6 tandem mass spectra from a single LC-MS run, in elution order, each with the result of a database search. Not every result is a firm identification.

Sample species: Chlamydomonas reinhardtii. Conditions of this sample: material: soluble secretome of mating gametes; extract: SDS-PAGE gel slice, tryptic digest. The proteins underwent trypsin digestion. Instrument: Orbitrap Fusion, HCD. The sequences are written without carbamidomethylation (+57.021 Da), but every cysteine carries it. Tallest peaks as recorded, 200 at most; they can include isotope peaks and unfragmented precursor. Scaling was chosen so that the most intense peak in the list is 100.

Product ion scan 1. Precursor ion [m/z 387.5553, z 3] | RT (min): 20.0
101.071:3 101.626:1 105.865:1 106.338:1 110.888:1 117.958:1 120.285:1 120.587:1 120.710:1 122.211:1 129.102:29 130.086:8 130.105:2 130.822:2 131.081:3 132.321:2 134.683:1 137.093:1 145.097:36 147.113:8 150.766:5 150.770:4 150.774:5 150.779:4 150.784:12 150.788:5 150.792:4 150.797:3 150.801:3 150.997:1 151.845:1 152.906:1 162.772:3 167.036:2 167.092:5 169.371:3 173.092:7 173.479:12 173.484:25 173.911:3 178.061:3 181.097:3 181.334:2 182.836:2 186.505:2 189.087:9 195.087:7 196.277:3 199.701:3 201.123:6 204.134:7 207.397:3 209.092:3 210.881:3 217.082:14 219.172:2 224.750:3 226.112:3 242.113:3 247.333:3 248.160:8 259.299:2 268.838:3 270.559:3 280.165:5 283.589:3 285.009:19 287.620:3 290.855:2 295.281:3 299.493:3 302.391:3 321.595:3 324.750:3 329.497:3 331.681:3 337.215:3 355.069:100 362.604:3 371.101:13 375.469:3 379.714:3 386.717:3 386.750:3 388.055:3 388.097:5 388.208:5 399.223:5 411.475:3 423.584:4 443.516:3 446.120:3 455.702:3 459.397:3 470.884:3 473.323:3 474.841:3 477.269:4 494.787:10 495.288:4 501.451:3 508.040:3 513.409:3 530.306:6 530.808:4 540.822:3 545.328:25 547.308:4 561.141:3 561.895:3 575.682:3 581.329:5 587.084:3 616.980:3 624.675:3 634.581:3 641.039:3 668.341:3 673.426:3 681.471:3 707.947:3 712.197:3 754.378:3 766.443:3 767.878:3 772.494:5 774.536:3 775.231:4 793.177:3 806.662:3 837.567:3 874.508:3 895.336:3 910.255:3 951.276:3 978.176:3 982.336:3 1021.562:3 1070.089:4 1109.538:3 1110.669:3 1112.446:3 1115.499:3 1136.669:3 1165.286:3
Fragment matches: 129.102 is y1-18, 130.086 is y1-17, 130.105 is y1-18 M+1, 145.097 is a2, 147.113 is y1, 173.092 is b2, 242.113 is b3-18, 248.160 is y2, 337.215 is y6^2, 494.787 is y9^2, 495.288 is y9^2 M+1, 530.306 is y10^2, 530.808 is y10^2 M+1, 545.328 is y5, 673.426 is y6, 772.494 is y7
Candidate sequences: {"TASEVKPTVTK": 0.99}
Calculated mass: 1159.6449 Da
Bond coverage: 7 of 10

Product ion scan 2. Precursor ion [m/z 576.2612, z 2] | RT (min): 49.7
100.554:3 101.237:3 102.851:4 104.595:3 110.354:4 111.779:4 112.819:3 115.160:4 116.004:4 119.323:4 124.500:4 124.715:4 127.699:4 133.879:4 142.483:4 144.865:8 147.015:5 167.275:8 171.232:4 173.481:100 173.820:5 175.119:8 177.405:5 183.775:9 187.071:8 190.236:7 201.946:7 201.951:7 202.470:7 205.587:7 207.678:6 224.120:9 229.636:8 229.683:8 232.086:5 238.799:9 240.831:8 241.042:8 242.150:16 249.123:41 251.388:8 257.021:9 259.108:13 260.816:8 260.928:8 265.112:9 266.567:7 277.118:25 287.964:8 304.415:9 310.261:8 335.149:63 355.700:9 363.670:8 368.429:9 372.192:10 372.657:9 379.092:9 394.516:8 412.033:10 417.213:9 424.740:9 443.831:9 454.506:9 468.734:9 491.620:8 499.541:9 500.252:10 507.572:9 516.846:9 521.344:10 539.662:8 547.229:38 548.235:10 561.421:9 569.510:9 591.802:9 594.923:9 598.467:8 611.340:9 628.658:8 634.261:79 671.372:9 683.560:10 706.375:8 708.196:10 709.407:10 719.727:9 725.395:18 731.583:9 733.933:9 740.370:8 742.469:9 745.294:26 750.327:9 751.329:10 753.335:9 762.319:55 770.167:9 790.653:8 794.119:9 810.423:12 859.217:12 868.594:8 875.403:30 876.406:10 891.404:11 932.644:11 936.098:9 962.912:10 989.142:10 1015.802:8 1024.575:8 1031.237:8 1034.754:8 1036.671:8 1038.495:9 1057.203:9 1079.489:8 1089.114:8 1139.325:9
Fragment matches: 175.119 is y1, 249.123 is a2, 259.108 is b2-18, 265.112 is y4-18^2, 277.118 is b2, 335.149 is y2, 372.192 is b3-18, 372.657 is y6-18^2, 500.252 is b4-18, 547.229 is y4, 548.235 is y4 M+1, 634.261 is y5, 745.294 is y6-17, 762.319 is y6, 875.403 is y7, 876.406 is y7 M+1
Candidate sequences: {"EFLQSPDCR": 0.99}
Calculated mass: 1150.5077 Da
Bond coverage: 6 of 8

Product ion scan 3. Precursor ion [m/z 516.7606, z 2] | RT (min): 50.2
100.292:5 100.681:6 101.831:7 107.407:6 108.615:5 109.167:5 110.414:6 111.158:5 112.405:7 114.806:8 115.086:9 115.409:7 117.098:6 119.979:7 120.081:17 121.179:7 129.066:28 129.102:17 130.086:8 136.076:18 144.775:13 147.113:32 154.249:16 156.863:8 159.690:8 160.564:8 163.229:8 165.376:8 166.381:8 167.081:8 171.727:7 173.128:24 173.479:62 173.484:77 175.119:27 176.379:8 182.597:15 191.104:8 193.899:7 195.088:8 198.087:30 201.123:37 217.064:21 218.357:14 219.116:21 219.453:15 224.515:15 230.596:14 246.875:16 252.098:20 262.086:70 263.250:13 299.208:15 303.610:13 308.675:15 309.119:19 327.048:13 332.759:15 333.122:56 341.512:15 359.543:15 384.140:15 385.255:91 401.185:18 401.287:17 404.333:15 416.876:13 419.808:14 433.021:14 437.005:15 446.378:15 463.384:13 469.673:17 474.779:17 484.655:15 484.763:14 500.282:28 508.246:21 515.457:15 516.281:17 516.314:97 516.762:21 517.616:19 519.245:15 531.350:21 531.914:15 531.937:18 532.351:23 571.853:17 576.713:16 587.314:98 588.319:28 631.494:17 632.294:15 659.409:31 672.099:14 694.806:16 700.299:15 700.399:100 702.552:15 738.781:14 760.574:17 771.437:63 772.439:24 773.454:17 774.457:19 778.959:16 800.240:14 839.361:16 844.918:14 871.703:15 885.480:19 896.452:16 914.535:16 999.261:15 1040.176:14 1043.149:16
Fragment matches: 175.119 is y1, 198.087 is b2-64, 262.086 is b2, 333.122 is b3, 385.255 is y3, 484.763 is precursor-64^2, 500.282 is y4, 508.246 is precursor-17^2, 516.762 is precursor^2, 587.314 is y5, 588.319 is y5 M+1, 700.399 is y6, 771.437 is y7, 772.439 is y7 M+1, 885.480 is y8
Candidate sequences: {"M[+15.9949]NALSDPIR": 0.99}
Calculated mass: 1031.5070 Da
Bond coverage: 7 of 8

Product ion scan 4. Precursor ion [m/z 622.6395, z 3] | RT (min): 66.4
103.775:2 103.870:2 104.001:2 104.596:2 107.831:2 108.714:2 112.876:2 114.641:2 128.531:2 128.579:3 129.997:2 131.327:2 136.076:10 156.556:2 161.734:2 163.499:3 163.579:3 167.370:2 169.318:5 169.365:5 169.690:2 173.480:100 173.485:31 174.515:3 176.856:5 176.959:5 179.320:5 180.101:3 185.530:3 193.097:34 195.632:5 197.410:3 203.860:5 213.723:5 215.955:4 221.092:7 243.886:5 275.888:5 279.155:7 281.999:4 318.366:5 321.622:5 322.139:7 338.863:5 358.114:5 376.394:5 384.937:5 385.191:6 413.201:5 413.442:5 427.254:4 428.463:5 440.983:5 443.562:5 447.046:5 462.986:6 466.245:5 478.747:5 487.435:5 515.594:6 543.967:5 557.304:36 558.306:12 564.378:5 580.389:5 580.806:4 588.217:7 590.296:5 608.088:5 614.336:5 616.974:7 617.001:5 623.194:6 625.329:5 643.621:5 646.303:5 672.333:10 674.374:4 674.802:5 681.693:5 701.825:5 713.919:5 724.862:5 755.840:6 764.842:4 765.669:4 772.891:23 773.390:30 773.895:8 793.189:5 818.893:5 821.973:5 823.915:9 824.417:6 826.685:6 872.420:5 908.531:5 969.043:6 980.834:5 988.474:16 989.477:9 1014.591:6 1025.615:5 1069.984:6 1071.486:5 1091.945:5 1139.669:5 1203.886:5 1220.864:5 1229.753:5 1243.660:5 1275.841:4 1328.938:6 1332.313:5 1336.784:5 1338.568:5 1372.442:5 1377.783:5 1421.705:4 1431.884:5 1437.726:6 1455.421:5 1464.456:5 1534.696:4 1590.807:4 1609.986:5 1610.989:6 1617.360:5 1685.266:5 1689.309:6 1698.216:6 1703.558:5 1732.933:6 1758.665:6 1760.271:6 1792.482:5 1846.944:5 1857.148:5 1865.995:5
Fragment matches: 136.076 is Imm-Y, 193.097 is a2, 221.092 is b2, 279.155 is y5^2, 322.139 is b3, 515.594 is y13^3, 557.304 is y5, 558.306 is y5 M+1, 646.303 is b11-18^2, 672.333 is y6, 772.891 is y13^2, 773.390 is y13^2 M+1, 773.895 is y13^2 M+2
Candidate sequences: {"GYTPFREETLDPANQK": 0.90}
Calculated mass: 1864.8955 Da
Bond coverage: 4 of 15

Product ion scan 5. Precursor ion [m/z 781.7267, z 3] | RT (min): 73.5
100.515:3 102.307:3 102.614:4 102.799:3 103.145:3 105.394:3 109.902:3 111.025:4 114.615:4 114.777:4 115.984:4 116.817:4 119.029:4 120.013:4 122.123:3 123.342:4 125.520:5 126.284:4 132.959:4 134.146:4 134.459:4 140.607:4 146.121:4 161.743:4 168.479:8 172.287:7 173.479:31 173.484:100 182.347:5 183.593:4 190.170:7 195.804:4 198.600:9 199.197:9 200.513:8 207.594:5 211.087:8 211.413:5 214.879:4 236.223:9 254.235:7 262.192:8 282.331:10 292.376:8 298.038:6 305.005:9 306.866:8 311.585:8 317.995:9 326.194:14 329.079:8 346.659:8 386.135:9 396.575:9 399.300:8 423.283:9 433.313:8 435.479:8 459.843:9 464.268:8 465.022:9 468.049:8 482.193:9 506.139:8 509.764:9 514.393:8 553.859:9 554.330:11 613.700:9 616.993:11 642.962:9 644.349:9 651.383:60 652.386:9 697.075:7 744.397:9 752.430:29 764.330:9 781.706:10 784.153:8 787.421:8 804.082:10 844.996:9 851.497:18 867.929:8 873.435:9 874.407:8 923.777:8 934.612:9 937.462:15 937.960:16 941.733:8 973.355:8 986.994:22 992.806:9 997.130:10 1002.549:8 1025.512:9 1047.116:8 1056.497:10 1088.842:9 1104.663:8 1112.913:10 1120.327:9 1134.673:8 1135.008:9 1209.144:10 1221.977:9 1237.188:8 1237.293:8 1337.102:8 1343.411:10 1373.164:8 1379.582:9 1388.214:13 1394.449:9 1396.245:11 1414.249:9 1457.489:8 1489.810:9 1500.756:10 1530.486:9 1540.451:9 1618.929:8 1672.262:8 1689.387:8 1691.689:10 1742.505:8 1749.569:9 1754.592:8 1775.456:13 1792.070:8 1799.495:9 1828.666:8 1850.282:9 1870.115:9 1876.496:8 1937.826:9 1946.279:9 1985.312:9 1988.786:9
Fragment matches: 326.194 is y7^2, 554.330 is y6, 644.349 is y12^2, 651.383 is y7, 652.386 is y7 M+1, 752.430 is y8, 851.497 is y9, 937.462 is y17^2, 937.960 is y17^2 M+1, 986.994 is y18^2, 1056.497 is b10, 1379.582 is b12
Candidate sequences: {"LGAEVEEGRDYCIVTPPPGGVK": 0.90}
Calculated mass: 2342.1576 Da
Bond coverage: 8 of 21

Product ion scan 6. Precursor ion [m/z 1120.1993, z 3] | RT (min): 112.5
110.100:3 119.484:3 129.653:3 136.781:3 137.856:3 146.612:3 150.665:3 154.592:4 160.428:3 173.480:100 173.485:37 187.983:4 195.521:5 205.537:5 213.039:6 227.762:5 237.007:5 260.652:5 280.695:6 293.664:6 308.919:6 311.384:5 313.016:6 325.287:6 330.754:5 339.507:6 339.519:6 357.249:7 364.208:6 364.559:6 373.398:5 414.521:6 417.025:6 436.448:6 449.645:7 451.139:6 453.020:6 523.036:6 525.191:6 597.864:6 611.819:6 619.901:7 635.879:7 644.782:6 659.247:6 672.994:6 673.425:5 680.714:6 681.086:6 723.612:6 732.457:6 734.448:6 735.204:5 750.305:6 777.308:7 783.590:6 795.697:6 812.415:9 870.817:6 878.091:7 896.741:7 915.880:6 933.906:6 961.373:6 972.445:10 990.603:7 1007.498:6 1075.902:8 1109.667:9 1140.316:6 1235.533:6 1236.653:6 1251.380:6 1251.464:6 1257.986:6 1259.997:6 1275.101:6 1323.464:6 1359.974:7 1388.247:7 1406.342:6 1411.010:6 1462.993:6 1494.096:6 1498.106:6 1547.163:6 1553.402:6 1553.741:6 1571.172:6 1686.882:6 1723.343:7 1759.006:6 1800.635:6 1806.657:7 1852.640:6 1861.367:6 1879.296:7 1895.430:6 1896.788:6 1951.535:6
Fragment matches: 357.249 is y3, 750.305 is b6, 812.415 is y7, 972.445 is y8
Candidate sequences: {"EFQPTM[+15.9949]EQQVETPLGAIADATICDPDQPIK": 0.60}